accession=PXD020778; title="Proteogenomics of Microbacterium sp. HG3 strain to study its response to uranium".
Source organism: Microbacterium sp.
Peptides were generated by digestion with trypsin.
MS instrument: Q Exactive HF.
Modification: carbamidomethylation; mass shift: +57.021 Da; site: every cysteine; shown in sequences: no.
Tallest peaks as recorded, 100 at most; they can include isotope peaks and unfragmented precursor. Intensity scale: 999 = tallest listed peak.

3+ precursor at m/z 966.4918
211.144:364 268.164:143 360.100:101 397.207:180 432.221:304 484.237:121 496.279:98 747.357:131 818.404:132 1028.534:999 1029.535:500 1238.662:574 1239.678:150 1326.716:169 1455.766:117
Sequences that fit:
1. EDDVLMNLFVPAVESPLPLAVTDAEGR (prob. 60%)
Peak labels:
| m/z | ion |
|---|---|
| 211.144 | int(PL) |
| 268.164 | int(VPA) |
| 360.100 | b3 |
| 397.207 | int(PAVE) |
| 432.221 | y4 |
| 484.237 | int(PAVES) |
| 747.357 | y7 |
| 818.404 | y8 |
| 1028.534 | y10 |
| 1029.535 | y10 isotope |
| 1238.662 | y12 |